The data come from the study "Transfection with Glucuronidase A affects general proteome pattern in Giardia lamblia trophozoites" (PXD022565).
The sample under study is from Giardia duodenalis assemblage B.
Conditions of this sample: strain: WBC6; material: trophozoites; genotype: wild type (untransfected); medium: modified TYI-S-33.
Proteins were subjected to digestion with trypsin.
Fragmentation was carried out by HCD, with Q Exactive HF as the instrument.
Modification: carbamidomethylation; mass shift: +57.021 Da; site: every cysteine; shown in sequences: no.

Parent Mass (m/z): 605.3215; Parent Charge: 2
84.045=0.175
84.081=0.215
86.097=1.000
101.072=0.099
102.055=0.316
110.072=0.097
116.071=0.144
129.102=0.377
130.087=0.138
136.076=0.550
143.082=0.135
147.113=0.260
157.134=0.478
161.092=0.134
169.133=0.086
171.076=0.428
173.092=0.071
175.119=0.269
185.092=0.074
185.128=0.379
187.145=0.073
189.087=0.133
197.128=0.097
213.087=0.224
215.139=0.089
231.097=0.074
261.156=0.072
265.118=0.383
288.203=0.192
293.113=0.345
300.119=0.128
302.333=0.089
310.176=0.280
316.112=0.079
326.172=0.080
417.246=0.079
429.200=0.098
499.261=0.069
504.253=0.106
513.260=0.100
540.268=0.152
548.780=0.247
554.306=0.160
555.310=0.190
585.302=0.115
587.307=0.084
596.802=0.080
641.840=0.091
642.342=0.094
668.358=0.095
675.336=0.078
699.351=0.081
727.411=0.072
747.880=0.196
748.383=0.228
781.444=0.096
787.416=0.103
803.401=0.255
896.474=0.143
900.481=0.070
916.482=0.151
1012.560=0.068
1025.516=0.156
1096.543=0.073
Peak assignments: 147.11 = y1 | 310.18 = y2 | 540.27 = y4 | 668.36 = y5 | 781.44 = y6 | 896.47 = y7 | 1025.52 = y8 | 513.26 = y8^2 | 1096.54 = y9 | 548.78 = y9^2 | 185.13 = b2 | 429.20 = b4 | 129.10 = y1-H2O | 130.09 = y1-NH3 | 326.17 = y5-NH3^2 | 504.25 = y8-H2O^2 | 157.13 = a2 | 596.80 = parent-NH3^2 | 213.09 = int TE-H2O | 231.10 = int TE | 265.12 = int EY-CO | 293.11 = int EY | 316.11 = int AED | 84.05 = immonium E-H2O | 84.08 = immonium K-NH3 | 86.10 = immonium L/I | 102.06 = immonium E | 136.08 = immonium Y
Proposed sequence: LAEDLKTEYK (99%)
Modified residues: none | Calculated mass: 1208.6289 Da | Matched intensity: 59% | Bond coverage: 8 of 9 | Residues whose order the peaks leave open: T7-E8